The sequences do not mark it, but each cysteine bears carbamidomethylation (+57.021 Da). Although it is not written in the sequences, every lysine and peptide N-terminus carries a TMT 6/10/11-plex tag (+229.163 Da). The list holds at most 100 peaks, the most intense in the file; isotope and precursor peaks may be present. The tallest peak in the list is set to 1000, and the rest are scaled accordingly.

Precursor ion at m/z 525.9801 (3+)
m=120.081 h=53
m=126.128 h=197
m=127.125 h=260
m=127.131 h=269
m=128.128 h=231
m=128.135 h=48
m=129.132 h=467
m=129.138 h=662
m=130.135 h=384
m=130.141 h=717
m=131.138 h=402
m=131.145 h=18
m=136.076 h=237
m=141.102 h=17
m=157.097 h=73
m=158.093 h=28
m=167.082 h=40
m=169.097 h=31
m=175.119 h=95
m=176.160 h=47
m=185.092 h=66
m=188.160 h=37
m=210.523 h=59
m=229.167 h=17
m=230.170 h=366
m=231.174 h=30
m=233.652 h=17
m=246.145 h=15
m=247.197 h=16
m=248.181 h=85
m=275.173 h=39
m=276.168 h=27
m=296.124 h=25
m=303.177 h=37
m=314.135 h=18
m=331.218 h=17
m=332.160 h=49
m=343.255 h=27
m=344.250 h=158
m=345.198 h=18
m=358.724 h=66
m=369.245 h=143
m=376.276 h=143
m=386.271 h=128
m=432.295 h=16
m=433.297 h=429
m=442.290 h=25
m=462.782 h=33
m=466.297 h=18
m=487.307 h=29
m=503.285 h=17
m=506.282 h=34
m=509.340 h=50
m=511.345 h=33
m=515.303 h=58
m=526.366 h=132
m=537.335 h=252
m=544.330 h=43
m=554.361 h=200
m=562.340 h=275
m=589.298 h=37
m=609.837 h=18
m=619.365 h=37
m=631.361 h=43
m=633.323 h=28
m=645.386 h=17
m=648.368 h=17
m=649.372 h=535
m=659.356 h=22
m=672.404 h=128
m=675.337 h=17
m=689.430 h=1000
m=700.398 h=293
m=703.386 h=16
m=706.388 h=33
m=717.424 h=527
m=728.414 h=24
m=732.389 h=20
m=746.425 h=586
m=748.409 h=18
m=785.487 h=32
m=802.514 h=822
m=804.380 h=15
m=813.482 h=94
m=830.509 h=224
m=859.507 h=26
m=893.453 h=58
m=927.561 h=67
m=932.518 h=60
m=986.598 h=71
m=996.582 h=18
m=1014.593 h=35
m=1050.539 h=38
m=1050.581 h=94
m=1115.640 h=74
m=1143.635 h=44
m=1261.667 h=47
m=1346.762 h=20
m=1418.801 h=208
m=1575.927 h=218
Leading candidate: RPAYLPSEGK
Certainty: 99%
Runners-up: -
Chemical formula: C66[13C]8H120N16[15N]2O19; Calculated mass: 1574.9186 Da; Precursor error: -0.1 ppm; Share of listed intensity explained: 82%
Marked peaks:
* 689.430 = a4
* 802.514 = a5
* 130.141 = reporter
* 129.138 = reporter
* 746.425 = y5
* 649.372 = y4
* 717.424 = b4
* 129.132 = reporter
* 433.297 = y2
* 131.138 = reporter
* 130.135 = reporter
* 230.170 = cleaved tag
* 700.398 = b4-NH3
* 562.340 = y3
* 127.131 = reporter
* 127.125 = reporter
* 537.335 = b3-NH3
* 136.076 = immonium Y
* 128.128 = reporter
* 830.509 = b5
* 1575.927 = parent
* 554.361 = b3
* 126.128 = reporter
* 376.276 = y1
* 386.271 = b1
* 813.482 = b5-NH3
* 1115.640 = a8
* 157.097 = internal-PS-CO
* 986.598 = a7
* 927.561 = b6
* 185.092 = internal-PS
* 332.160 = internal-PAY
* 128.135 = reporter
* 1143.635 = b8
* 631.361 = y4-H2O
* 544.330 = y3-H2O
* 167.082 = internal-PS-H2O
* 1014.593 = b7
* 169.097 = internal-PA
* 231.174 = cleaved tag M+1
* 859.507 = y6
* 296.124 = internal-PSE-H2O
* 728.414 = y5-H2O
* 466.297 = b2-NH3
* 314.135 = internal-PSE
* 996.582 = b7-H2O
* 131.145 = reporter
* 233.652 = b2-NH3++
* 141.102 = internal-PA-CO

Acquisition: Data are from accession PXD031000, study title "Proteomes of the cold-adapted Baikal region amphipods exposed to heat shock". The sample: organism: Eulimnogammarus cyaneus; material: whole body; mixed conditions: heat shock (24.6 °C, 24 h), control 6 °C before and after exposition, pooled reference. The proteins underwent trypsin digestion. Run on Q Exactive. Multiply charged fragments may be listed at their singly charged m/z, since the data were charge-deconvoluted.